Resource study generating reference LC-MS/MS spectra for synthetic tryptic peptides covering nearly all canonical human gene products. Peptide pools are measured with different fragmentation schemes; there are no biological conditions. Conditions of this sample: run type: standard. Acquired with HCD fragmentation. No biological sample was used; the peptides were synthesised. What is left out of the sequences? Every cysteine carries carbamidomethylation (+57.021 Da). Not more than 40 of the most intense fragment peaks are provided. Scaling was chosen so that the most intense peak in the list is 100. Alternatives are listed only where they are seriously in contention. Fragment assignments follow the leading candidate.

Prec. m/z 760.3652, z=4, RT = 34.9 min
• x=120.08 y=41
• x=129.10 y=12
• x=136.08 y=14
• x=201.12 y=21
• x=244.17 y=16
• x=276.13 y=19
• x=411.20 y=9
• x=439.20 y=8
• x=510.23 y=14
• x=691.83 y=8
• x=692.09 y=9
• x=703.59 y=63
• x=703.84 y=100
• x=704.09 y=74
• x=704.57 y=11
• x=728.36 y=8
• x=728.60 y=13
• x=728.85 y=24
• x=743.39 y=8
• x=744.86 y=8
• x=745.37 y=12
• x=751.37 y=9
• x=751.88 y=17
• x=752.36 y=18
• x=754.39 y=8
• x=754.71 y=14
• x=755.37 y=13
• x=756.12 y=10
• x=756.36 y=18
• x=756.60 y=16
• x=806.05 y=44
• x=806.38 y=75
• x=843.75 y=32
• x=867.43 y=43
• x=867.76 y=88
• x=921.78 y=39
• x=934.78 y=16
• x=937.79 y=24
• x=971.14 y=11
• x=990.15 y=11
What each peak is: 120.08: immonium F, 129.10: y1-H2O, 136.08: immonium Y, 244.17: y2, 276.13: b3, 411.20: a4, 439.20: b4, 510.23: b5, 756.12: precursor-NH3++++, 806.05: y21+++, 806.38: y21+++ 13C, 843.75: y22+++, 867.43: y23+++, 867.76: y23+++ 13C, 921.78: y24+++
Proposed sequence: AGFYAIGQEDKVQCFHCGGGLANWKPK
Reliability: 0.60
Other possibilities: none
Neutral mass: 3037.432 Da